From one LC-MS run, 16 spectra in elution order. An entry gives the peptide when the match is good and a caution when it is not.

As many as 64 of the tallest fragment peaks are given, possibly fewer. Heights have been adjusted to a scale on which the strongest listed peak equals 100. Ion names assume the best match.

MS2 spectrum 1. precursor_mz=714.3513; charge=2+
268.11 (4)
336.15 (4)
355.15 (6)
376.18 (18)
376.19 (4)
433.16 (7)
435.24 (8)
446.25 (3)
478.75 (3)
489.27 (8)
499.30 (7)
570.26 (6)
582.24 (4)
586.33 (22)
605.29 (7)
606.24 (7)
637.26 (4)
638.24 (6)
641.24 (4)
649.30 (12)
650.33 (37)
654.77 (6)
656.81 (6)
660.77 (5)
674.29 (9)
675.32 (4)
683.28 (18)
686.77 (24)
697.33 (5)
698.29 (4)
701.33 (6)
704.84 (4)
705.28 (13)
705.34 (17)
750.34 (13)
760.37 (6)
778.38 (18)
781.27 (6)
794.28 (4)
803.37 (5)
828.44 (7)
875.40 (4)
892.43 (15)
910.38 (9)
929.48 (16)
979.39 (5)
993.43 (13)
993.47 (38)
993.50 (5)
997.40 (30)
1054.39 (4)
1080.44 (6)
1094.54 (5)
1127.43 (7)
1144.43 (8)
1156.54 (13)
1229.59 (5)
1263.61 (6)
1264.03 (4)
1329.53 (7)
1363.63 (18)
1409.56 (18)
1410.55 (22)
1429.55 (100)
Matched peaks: 435.24 -> y3 +LM(ox)R | 892.43 -> y8 | 1156.54 -> y10 +YT | 650.33 -> b6 | 778.38 -> b7 +Q | 993.47 -> b10 +SGA | 499.30 -> y5-CH4SO | 828.44 -> y8-CH4SO | 875.40 -> y8-NH3 | 929.48 -> y9-CH4SO | 570.26 -> y10-NH3 2+ | 605.29 -> y11-H2O 2+ | 760.37 -> b7-H2O | 705.34 -> precursor-H2O 2+
Interpretation: VTAYTNQSGALM(ox)R
Certainty: strong
Chemical formula: C59H98N18O21S | Mass error: +0.4 ppm | Cleavages seen: 5 of 12

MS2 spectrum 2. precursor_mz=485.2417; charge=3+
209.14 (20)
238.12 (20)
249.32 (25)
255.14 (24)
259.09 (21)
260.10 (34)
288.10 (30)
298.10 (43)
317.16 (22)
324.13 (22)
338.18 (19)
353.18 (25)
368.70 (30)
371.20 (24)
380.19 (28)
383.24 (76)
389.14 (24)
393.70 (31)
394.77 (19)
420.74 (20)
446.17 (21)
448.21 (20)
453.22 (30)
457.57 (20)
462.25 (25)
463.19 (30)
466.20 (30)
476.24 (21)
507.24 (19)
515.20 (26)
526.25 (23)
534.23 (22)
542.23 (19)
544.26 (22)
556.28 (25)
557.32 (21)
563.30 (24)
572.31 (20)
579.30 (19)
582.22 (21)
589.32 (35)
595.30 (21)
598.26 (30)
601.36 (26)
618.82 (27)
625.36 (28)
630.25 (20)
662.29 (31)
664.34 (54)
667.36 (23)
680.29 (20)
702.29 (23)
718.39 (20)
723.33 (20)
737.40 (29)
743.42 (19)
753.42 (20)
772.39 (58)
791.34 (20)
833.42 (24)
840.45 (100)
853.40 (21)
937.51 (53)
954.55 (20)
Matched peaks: 383.24 -> y3 +HVK | 625.36 -> y5 +LE | 753.42 -> y6 +Q | 840.45 -> y7 +S | 420.74 -> y7 2+ | 937.51 -> y8 +P | 260.10 -> b2 +MQ | 446.17 -> b4 +AD | 368.70 -> y6-NH3 2+ | 380.19 -> int. LEH
Interpretation: MQADAPSQLEHVK
Certainty: very strong
Chemical formula: C61H100N18O21S | Mass error: +0.1 ppm | Cleavages seen: 7 of 12

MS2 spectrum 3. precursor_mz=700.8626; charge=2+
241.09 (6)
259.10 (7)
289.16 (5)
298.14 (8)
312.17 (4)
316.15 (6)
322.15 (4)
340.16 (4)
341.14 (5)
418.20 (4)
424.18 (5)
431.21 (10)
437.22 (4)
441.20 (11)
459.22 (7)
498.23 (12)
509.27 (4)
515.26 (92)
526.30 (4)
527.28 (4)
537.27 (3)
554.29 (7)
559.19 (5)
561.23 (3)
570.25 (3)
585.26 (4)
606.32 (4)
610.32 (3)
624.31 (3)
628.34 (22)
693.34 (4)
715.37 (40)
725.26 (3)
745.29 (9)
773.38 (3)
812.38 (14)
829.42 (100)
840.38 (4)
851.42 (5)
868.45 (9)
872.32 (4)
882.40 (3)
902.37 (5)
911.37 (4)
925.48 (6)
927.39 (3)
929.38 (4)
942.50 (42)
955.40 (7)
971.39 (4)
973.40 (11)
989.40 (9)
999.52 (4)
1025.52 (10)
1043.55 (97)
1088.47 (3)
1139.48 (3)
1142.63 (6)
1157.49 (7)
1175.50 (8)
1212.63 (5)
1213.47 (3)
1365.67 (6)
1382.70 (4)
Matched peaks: 289.16 -> y2 +NR | 418.20 -> y3 +E | 515.26 -> y4 +P | 628.34 -> y5 +L | 715.37 -> y6 +S | 829.42 -> y7 +N | 942.50 -> y8 +I | 1043.55 -> y9 +T | 259.10 -> b3 +GNS | 459.22 -> b5 +VT | 773.38 -> b8 +INS | 498.23 -> y4-NH3 | 812.38 -> y7-NH3 | 925.48 -> y8-NH3 | 606.32 -> y11-H2O 2+ | 241.09 -> b3-H2O | 340.16 -> b4-H2O | 341.14 -> b4-NH3 | 554.29 -> b6-H2O | 868.45 -> b9-H2O
Interpretation: GNSVTINSLPENR
Certainty: very strong
Chemical formula: C57H97N19O22 | Mass error: +3.6 ppm | Cleavages seen: 9 of 12

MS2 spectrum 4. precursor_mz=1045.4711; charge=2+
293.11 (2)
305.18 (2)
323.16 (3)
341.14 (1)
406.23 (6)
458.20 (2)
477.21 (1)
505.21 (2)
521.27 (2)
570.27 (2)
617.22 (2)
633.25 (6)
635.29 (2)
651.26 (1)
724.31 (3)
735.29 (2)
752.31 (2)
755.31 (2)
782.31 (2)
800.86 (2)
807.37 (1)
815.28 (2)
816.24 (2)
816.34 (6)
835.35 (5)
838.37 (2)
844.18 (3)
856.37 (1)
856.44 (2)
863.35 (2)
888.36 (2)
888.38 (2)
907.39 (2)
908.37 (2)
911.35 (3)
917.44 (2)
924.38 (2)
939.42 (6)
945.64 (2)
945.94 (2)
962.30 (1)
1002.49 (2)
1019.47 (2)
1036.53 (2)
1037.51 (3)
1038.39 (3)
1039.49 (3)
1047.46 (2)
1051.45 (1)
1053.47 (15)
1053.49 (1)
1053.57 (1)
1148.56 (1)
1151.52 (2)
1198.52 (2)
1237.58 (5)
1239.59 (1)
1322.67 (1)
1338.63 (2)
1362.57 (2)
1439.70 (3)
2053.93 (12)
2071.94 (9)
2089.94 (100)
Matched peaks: 305.18 -> y3 +GTK | 406.23 -> y4 +T | 838.37 -> y8 | 939.42 -> y9 +T | 1053.47 -> y10 +N | 1237.58 -> y12 +AI | 1338.63 -> y13 +T | 1439.70 -> y14 +T | 651.26 -> b6 | 752.31 -> b7 +T | 924.38 -> b9 +TA | 1037.51 -> b10 +I | 1151.52 -> b11 +N | 1148.56 -> y11-H2O | 633.25 -> b6-H2O | 835.35 -> b8-H2O | 1019.47 -> b10-H2O | 2089.94 -> precursor
Interpretation: EPGTHETTAINTDTTDTGTK
Certainty: strong
Chemical formula: C84H136N24O38 | Mass error: -8.2 ppm | Cleavages seen: 9 of 19

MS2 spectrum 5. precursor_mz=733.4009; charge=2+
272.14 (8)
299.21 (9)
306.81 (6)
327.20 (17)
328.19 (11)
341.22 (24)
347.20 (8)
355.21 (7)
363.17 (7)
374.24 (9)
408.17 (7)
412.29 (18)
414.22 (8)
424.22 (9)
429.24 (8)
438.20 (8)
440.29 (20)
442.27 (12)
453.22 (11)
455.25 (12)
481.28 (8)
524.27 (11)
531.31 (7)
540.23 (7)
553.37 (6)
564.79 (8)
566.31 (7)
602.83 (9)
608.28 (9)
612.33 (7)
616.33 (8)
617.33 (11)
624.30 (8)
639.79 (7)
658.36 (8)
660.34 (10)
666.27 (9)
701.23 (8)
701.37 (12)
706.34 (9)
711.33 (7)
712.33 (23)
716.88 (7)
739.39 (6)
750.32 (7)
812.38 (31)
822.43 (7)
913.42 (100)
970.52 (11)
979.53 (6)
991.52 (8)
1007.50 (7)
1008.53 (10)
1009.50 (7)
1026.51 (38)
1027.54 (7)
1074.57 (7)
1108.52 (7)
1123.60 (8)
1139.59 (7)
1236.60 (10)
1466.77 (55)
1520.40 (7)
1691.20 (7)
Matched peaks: 347.20 -> y3 +EAK | 624.30 -> y5 +YN | 711.33 -> y6 +S | 812.38 -> y7 +T | 913.42 -> y8 +T | 1026.51 -> y9 +L | 1139.59 -> y10 +L | 327.20 -> b3 +LVN | 440.29 -> b4 +L | 553.37 -> b5 +L | 1009.50 -> y9-NH3 | 1236.60 -> y11-NH3 | 299.21 -> a3 | 412.29 -> a4 | 341.22 -> int. NLL
Interpretation: LVNLLTTSYNEAK
Certainty: very strong
Chemical formula: C65H108N16O22 | Mass error: +3.3 ppm | Cleavages seen: 7 of 12

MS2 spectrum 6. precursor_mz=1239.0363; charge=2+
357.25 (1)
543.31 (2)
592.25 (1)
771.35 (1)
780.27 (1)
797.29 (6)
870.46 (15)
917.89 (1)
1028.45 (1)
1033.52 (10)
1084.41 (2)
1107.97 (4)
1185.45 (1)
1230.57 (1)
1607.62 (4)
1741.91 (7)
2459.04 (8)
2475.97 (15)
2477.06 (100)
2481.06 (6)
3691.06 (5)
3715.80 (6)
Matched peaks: 357.25 -> y3 +IPK | 543.31 -> y5 +AD | 870.46 -> y8 +PTE | 1033.52 -> y9 +Y | 1107.97 -> y19 2+ | 797.29 -> b6 | 1084.41 -> b9 +TGE | 1185.45 -> b10 +T | 1607.62 -> b13 +C(cam)VY | 780.27 -> b6-NH3 | 2477.06 -> precursor
Interpretation: VYC(cam)NMETGETC(cam)VYPTEADIPK
Certainty: strong
Chemical formula: C105H161N25O38S3 | Mass error: -0.6 ppm | Cleavages seen: 8 of 20

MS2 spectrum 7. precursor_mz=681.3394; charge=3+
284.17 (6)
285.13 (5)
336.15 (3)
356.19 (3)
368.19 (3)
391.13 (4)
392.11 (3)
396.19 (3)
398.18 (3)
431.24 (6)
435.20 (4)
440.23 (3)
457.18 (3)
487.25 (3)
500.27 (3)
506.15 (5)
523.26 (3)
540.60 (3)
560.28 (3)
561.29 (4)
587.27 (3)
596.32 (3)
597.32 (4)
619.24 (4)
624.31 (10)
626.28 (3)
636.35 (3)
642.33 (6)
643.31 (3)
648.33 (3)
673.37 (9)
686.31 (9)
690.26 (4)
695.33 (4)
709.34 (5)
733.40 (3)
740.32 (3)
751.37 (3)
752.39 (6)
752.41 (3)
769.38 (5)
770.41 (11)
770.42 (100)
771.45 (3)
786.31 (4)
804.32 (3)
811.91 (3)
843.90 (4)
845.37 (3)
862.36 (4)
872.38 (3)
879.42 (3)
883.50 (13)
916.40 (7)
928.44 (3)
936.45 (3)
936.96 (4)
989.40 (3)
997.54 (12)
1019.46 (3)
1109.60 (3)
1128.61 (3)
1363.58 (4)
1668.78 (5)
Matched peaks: 284.17 -> y2 +HK | 431.24 -> y3 +F | 560.28 -> y4 +E | 673.37 -> y5 +L | 770.42 -> y6 +P | 883.50 -> y7 +I | 997.54 -> y8 +N | 751.37 -> y12 2+ | 843.90 -> y15 2+ +GGA | 936.45 -> y17 2+ +GQ | 356.19 -> b4 | 769.38 -> b9 | 752.41 -> y6-H2O | 686.31 -> y11-NH3 2+ | 1668.78 -> y15-H2O | 811.91 -> y15-CH4SO 2+ | 396.19 -> b5-NH3 | 523.26 -> b7-H2O | 636.35 -> b8-H2O | 285.13 -> int. FH | 392.11 -> int. DM(ox)E | 506.15 -> int. DM(ox)EN | 624.31 -> int. PLEFH | 936.96 -> y17 2+ isotope
Interpretation: GLGQGGALDM(ox)ENIPLEFHK
Certainty: very strong
Chemical formula: C89H140N24O29S | Mass error: +1.2 ppm | Cleavages seen: 11 of 18

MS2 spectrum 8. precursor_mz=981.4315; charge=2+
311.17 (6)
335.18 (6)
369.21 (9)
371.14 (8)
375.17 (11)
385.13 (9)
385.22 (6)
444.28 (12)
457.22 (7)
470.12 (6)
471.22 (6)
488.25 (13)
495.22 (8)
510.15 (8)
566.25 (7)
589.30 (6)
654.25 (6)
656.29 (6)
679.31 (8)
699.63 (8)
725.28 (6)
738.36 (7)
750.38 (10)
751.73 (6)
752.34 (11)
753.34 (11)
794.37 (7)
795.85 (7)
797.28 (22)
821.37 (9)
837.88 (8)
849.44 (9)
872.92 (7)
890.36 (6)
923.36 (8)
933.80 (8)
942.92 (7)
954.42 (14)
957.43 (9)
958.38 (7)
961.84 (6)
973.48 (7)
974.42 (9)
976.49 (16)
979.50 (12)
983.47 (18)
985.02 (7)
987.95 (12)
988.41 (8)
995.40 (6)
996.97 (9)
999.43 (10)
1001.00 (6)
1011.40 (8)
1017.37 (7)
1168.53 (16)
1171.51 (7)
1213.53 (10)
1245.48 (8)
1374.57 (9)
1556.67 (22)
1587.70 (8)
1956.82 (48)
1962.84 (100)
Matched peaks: 495.22 -> y4 | 566.25 -> y5 +A | 752.34 -> y6 +W | 1213.53 -> y10 | 1587.70 -> y13 +LTC(cam) | 375.17 -> b3 +M(ox)VQ | 488.25 -> b4 +L | 589.30 -> b5 +T | 471.22 -> b4-NH3
Interpretation: M(ox)VQLTC(cam)GEFQWAC(cam)TSK
Certainty: strong
Chemical formula: C83H128N22O27S3 | Mass error: +0.2 ppm | Cleavages seen: 7 of 15

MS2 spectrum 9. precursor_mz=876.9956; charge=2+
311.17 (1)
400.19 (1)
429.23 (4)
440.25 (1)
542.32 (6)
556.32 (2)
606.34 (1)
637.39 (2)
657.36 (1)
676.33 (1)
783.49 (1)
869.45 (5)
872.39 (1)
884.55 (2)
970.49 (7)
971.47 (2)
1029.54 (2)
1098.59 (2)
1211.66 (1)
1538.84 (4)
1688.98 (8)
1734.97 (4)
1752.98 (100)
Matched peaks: 869.45 -> y7 | 970.49 -> y8 +T | 1098.59 -> y9 +K | 1211.66 -> y10 +L | 606.34 -> y10 2+ | 1538.84 -> y13 +DVI | 429.23 -> b4 | 542.32 -> b5 +I | 783.49 -> b7 +LK | 884.55 -> b8 +T | 637.39 -> b6-H2O | 657.36 -> b12-NH3 2+ | 1752.98 -> precursor
Interpretation: TLDVILKTPTM(ox)TLYK
Certainty: strong
Chemical formula: C80H137N17O24S | Mass error: +1.3 ppm | Cleavages seen: 6 of 14

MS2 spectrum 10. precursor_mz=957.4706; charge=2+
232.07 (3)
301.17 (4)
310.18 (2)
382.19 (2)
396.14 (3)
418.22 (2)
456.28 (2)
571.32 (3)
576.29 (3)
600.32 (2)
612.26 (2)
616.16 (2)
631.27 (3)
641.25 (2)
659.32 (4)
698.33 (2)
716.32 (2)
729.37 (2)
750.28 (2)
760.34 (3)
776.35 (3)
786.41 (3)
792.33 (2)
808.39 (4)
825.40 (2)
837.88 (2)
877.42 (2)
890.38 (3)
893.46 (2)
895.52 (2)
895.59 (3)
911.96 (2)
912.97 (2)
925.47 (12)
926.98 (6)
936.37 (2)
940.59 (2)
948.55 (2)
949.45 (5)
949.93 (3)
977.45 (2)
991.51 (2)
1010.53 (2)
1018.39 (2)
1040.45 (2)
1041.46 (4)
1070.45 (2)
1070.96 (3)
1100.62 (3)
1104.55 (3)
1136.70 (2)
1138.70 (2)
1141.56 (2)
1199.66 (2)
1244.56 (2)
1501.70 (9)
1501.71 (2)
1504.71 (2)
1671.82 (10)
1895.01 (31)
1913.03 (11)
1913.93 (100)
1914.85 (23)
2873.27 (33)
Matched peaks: 310.18 -> y2 +YK | 1040.45 -> y8 | 1501.70 -> y11 +WFK | 1671.82 -> y13 +GL | 1104.55 -> y9-CH4SO | 729.37 -> b12-H2O 2+ | 925.47 -> precursor-CH4SO 2+ | 1913.93 -> precursor
Interpretation: EIGLWFKPEEM(ox)VEYK
Certainty: strong
Chemical formula: C90H132N18O26S | Mass error: -0.8 ppm | Cleavages seen: 4 of 14

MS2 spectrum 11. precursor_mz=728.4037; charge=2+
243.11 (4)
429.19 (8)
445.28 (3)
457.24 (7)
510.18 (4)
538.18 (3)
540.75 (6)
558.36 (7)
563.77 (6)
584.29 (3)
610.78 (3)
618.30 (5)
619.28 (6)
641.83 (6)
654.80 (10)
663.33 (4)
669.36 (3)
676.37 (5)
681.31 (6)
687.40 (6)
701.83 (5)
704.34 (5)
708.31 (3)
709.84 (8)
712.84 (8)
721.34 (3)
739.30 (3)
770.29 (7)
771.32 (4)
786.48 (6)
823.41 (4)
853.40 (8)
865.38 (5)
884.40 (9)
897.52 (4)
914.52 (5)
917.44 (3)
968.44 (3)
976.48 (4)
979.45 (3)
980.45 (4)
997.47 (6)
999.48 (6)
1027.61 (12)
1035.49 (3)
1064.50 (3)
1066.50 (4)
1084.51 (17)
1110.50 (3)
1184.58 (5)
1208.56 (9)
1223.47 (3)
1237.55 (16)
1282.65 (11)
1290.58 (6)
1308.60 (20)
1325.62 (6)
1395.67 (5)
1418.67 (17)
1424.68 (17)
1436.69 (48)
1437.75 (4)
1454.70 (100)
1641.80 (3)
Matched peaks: 445.28 -> y4 | 558.36 -> y5 +L | 687.40 -> y6 +E | 786.48 -> y7 +V | 914.52 -> y8 +Q | 1027.61 -> y9 +L | 243.11 -> b2 +NQ | 429.19 -> b3 +W | 897.52 -> y8-NH3
Interpretation: NQWLQVELAQVK
Certainty: strong
Chemical formula: C66H106N18O19 | Mass error: +3.2 ppm | Cleavages seen: 7 of 11

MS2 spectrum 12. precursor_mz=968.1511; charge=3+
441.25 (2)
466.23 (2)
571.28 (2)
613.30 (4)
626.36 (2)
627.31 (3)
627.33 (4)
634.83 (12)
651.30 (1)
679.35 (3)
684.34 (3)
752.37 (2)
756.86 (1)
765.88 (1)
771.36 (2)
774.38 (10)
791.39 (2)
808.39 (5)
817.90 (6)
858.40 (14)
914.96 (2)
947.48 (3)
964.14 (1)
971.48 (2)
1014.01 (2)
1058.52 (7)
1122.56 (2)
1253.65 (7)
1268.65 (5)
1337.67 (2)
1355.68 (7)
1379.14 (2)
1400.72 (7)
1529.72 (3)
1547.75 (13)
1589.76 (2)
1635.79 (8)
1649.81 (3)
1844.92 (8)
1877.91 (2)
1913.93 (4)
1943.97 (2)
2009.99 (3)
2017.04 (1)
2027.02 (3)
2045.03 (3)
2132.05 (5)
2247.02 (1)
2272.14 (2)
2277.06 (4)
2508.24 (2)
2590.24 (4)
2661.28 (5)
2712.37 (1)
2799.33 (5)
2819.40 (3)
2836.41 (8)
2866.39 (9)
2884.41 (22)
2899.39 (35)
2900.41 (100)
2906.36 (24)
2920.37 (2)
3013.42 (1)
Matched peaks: 466.23 -> y4 | 613.30 -> y5 +F | 684.34 -> y6 +A | 771.36 -> y7 +S | 858.40 -> y8 +S | 971.48 -> y9 +I | 1058.52 -> y10 +S | 1268.65 -> y12 +PI | 634.83 -> y12 2+ | 1355.68 -> y13 +S | 2277.06 -> y21 | 2590.24 -> y24 +QGK | 2661.28 -> y25 +A | 441.25 -> b4 | 626.36 -> b6 +GK | 1253.65 -> b12 | 627.33 -> b12 2+ | 1400.72 -> b13 +F | 1547.75 -> b14 +M(ox) | 774.38 -> b14 2+ | 817.90 -> b15 2+ +S | 1844.92 -> b17 +PI | 2045.03 -> b19 +SI | 2132.05 -> b20 +S | 2508.24 -> b24 | 1337.67 -> y13-H2O | 1913.93 -> b18-H2O | 2027.02 -> b19-H2O | 1014.01 -> b19-H2O 2+ | 2272.14 -> b22-H2O | 2017.04 -> a19
Interpretation: QLAQGKPSESNIFM(ox)SPISISSAFAM(ox)TK
Certainty: very strong
Chemical formula: C126H204N32O42S2 | Mass error: +2.1 ppm | Cleavages seen: 16 of 26

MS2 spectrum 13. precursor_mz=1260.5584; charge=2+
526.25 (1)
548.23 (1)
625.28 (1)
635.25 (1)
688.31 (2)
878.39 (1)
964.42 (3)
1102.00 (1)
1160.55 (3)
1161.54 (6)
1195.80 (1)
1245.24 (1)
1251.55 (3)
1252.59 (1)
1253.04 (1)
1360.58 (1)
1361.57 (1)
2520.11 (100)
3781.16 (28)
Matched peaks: 526.25 -> y4 | 964.42 -> y8 | 1160.55 -> y10 +PV | 1102.00 -> y19 2+ | 1360.58 -> b11 | 635.25 -> b5-H2O | 1251.55 -> precursor-H2O 2+ | 2520.11 -> precursor | 1361.57 -> b11 isotope
Interpretation: WMSTFTEFGC(cam)IPVSSTYYTDK
Certainty: weak

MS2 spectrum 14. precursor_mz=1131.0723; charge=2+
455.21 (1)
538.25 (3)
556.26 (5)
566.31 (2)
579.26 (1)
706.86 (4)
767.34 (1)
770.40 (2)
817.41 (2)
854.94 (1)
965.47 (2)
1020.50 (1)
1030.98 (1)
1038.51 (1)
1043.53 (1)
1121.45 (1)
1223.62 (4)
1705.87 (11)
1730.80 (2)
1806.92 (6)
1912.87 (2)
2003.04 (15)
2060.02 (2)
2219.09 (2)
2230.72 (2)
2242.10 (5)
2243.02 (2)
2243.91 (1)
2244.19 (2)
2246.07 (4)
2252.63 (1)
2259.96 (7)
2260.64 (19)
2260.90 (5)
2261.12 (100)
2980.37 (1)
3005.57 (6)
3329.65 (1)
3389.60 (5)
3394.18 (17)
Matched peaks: 566.31 -> y4 | 770.40 -> y6 +GF | 1223.62 -> y10 | 1705.87 -> y15 | 1806.92 -> y16 +T | 2003.04 -> y18 +PV | 455.21 -> b4 | 556.26 -> b5 +T | 1038.51 -> b10 | 538.25 -> b5-H2O | 1020.50 -> b10-H2O | 2261.12 -> precursor
Interpretation: EEPVTPQGSLPDLQGFMFLR
Certainty: strong
Chemical formula: C102H157N25O31S | Mass error: +4.5 ppm | Cleavages seen: 6 of 19

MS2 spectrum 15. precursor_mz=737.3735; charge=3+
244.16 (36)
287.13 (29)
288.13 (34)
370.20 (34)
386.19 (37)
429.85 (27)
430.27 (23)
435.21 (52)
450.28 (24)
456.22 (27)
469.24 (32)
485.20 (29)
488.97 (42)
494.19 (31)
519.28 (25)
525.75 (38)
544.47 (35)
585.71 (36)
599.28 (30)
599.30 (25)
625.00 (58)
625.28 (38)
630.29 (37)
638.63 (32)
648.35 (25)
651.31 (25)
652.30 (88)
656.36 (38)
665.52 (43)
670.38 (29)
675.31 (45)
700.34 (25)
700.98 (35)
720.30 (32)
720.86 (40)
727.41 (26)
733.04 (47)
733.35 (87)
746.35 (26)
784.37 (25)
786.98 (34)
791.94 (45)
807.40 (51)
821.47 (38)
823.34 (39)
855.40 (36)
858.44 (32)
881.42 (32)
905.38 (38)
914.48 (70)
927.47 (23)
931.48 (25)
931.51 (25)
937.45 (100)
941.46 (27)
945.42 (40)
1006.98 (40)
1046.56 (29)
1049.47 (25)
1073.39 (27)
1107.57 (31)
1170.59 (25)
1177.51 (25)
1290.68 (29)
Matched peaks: 244.16 -> y2 +PK | 733.35 -> y6 | 937.45 -> y8 +GF | 469.24 -> b5 | 931.48 -> b9 | 386.19 -> y3-H2O | 599.28 -> b6-NH3 | 700.34 -> b7-NH3 | 914.48 -> b9-NH3
Interpretation: GISNPFTTLITQGFTDIC(cam)PK
Certainty: strong
Chemical formula: C99H156N24O31S | Mass error: -4.6 ppm | Cleavages seen: 5 of 19

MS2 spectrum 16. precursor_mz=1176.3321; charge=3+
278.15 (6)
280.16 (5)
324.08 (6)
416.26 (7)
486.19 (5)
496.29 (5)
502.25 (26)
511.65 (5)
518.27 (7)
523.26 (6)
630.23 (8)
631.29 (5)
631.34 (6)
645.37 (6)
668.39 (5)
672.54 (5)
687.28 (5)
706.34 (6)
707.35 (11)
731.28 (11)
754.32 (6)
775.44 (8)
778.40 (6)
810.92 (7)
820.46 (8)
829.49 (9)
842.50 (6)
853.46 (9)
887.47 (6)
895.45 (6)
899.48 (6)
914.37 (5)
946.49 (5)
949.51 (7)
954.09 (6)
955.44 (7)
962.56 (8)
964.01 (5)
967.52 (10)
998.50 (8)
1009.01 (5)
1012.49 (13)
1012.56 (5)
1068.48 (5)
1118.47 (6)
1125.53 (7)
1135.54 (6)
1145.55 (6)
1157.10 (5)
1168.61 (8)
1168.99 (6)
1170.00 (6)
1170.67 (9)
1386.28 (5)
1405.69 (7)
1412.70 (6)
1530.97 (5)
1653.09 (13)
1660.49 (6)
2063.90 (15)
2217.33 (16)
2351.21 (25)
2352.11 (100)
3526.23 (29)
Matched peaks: 416.26 -> y4 | 829.49 -> y8 | 954.09 -> y19 2+ | 2217.33 -> y22 +PNV | 899.48 -> b8 | 1170.67 -> precursor-NH3 3+
Interpretation: QLLDSLQTGPEQPNVIISPLSVALALAQLTLGAR
Certainty: weak

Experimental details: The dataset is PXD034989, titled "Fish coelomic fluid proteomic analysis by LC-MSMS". Proteins were subjected to digestion with trypsin. The spectra were recorded on timsTOF Pro.